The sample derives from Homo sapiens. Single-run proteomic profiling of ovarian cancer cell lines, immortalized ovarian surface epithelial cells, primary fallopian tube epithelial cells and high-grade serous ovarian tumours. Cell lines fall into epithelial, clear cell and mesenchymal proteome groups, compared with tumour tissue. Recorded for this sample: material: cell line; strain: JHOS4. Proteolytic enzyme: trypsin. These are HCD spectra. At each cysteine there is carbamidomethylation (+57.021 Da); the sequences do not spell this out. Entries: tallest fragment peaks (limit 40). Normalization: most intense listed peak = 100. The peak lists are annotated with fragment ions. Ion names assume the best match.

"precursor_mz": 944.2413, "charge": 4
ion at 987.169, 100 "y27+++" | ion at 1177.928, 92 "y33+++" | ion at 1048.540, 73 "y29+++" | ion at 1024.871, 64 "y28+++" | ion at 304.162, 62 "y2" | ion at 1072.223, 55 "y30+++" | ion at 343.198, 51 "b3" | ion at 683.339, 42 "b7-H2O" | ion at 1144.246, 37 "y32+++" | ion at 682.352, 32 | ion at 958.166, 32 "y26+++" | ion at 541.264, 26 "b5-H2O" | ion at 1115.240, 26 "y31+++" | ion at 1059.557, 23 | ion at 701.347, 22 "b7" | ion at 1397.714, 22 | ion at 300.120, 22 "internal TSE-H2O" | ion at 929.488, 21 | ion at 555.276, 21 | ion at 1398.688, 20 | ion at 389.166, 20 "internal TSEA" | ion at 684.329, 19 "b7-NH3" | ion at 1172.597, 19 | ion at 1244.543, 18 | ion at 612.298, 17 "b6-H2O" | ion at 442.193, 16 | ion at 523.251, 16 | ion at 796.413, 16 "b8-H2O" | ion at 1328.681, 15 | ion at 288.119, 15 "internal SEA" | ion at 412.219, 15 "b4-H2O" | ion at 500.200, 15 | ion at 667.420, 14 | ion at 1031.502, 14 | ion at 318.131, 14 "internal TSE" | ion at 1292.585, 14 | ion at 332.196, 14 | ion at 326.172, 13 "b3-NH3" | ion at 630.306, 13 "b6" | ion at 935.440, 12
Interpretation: LQTSEAALSSSQAEVASLRQETVAQAALLTEREER with an M+1 precursor (confidence 90%)
PTMs: none
Formula: C156H266N48O60
Bonds covered: 9 of 34
Residues the ladder does not order: L1-Q2, S10-E33, E34-R35